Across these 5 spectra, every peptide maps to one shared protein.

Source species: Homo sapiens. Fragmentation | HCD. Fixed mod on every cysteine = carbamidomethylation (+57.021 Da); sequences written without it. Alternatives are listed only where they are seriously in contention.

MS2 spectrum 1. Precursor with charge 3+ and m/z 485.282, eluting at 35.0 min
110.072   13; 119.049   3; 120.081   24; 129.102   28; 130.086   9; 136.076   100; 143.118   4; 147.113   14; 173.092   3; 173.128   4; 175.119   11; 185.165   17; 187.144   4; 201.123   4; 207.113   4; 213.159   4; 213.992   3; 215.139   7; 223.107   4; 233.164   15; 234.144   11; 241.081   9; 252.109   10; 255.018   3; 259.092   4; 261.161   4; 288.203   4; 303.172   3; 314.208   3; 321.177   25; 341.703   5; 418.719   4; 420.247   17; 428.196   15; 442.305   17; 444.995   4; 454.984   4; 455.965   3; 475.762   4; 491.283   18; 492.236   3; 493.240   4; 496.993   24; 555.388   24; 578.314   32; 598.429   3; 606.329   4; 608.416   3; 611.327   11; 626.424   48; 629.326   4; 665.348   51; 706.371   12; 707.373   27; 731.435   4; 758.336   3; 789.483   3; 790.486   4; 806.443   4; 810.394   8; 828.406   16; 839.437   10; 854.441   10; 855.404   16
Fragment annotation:
- 147.11: y1
- 234.14: y2
- 321.18: y3
- 420.25: y4
- 491.28: y5
- 578.31: y6
- 665.35: y7
- 828.41: y8
- 442.31: b4
- 555.39: b5
- 626.42: b6
- 789.48: b7
- 129.10: y1-H2O
- 130.09: y1-NH3
- 810.39: y8-H2O
- 608.42: b6-H2O
- 598.43: a6
- 185.17: internal-LV-CO
- 187.14: internal-TL-CO
- 213.16: internal-LV
- 215.14: internal-TL
- 314.21: internal-TLV
- 136.08: Imm-Y
Peptide call: KTLVLAYSSAVSSK, probability 0.99

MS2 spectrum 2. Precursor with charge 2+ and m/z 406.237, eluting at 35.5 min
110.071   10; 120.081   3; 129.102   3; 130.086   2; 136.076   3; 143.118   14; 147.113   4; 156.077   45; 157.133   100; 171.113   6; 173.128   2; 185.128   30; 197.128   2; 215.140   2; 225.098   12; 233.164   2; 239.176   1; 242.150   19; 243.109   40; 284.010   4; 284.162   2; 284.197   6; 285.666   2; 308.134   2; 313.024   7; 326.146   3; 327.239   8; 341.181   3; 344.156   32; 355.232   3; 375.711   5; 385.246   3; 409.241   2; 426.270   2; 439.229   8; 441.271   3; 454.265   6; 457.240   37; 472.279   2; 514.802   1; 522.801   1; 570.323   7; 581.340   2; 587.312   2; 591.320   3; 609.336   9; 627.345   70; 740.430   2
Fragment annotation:
- 156.08: y1
- 243.11: y2
- 344.16: y3
- 457.24: y4
- 570.32: y5
- 285.67: y5 2+
- 627.35: y6
- 740.43: y7
- 185.13: b2
- 242.15: b3
- 355.23: b4
- 225.10: y2-H2O
- 326.15: y3-H2O
- 439.23: y4-H2O
- 609.34: y6-H2O
- 157.13: a2
- 327.24: a4
- 143.12: internal-LG-CO
- 171.11: internal-LG
- 197.13: internal-LT-H2O
- 215.14: internal-LT
- 284.20: internal-LGI
- 385.25: internal-GILT
- 110.07: Imm-H
Peptide call: ALGILTSH, probability 0.99

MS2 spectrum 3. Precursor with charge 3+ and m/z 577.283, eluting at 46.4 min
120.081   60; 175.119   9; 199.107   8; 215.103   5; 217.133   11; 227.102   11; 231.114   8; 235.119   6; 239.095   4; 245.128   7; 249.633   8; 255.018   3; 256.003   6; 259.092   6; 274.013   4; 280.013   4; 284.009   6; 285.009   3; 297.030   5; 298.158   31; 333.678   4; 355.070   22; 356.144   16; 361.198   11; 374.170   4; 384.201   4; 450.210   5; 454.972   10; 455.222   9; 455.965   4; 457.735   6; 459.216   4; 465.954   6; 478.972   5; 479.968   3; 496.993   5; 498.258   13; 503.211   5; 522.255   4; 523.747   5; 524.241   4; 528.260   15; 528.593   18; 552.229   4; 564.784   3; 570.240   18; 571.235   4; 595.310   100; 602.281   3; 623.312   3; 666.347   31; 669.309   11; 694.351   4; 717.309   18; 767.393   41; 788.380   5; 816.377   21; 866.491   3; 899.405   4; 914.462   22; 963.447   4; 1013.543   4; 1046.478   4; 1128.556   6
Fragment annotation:
- 175.12: y1
- 361.20: y2
- 498.26: y3
- 249.63: y3 2+
- 595.31: y4
- 298.16: y4 2+
- 666.35: y5
- 333.68: y5 2+
- 767.39: y6
- 384.20: y6 2+
- 914.46: y7
- 457.74: y7 2+
- 1128.56: y9
- 564.78: y9 2+
- 528.26: y13 3+
- 245.13: b2
- 374.17: b3
- 503.21: b4
- 602.28: b5
- 717.31: b6
- 816.38: b7
- 963.45: b8
- 1046.48: b9-H2O
- 217.13: a2
- 788.38: a7
- 199.11: internal-PE-CO
- 215.10: internal-VD
- 227.10: internal-PE
- 235.12: internal-PH
- 259.09: internal-EE
- 356.14: internal-PEE
- 570.24: internal-PEEVD
- 669.31: internal-PEEVDV
- 120.08: Imm-F
- 528.59: y13 3+ M+1
Peptide call: FPEEVDVFTAPHWR, probability 0.98

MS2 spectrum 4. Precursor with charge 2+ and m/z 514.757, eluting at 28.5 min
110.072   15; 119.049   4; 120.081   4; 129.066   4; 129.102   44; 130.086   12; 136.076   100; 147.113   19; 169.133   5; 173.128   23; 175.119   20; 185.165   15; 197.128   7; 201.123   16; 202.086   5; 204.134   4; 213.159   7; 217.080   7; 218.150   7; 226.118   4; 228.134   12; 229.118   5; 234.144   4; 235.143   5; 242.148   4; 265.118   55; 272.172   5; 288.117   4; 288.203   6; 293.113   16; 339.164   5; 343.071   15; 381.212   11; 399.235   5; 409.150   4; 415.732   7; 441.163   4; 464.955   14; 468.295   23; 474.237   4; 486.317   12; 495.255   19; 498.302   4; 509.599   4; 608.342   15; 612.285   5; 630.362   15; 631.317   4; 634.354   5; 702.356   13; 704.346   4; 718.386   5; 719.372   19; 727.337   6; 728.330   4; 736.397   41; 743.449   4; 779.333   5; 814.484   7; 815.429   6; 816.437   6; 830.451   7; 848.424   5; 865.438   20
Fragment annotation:
- 147.11: y1
- 218.15: y2
- 381.21: y3
- 495.26: y4
- 608.34: y5
- 736.40: y6
- 865.44: y7
- 293.11: b2
- 129.10: y1-H2O
- 130.09: y1-NH3
- 201.12: y2-NH3
- 719.37: y6-NH3
- 265.12: a2
- 228.13: internal-LN
- 242.15: internal-QL
- 136.08: Imm-Y
Peptide call: YEQLNYAK, probability 0.99

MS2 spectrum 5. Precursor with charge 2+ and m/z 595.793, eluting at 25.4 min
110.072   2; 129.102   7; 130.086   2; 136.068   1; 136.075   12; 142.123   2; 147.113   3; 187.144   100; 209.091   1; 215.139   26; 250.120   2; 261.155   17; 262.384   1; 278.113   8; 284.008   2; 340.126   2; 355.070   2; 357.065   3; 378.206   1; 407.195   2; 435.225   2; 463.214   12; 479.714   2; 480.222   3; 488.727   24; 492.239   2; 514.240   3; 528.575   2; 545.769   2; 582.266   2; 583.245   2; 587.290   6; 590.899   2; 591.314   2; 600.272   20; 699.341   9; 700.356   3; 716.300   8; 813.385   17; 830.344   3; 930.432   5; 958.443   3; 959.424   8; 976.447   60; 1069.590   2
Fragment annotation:
- 147.11: y1
- 261.16: y2
- 463.21: y4
- 600.27: y5
- 699.34: y6
- 813.39: y7
- 407.20: y7 2+
- 976.45: y8
- 488.73: y8 2+
- 215.14: b2
- 378.21: b3
- 591.31: b5
- 930.43: b8
- 129.10: y1-H2O
- 130.09: y1-NH3
- 582.27: y5-H2O
- 583.25: y5-NH3
- 958.44: y8-H2O
- 959.42: y8-NH3
- 187.14: a2
- 250.12: internal-YN-CO
- 278.11: internal-YN
- 340.13: internal-HSD
- 514.24: internal-YNVH
- 110.07: Imm-H
- 136.08: Imm-Y
Peptide call: TIYNVHSDNK, probability 0.99

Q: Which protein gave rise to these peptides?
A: F-box/LRR-repeat protein 5 (FBXL5, Q9UKA1).

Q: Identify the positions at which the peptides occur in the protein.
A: FPEEVDVFTAPHWR (4-17), TIYNVHSDNK (75-84), YEQLNYAK (103-110), KTLVLAYSSAVSSK (333-346), ALGILTSH (407-414).

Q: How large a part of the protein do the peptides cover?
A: Of 691 residues, they cover 54 (8%).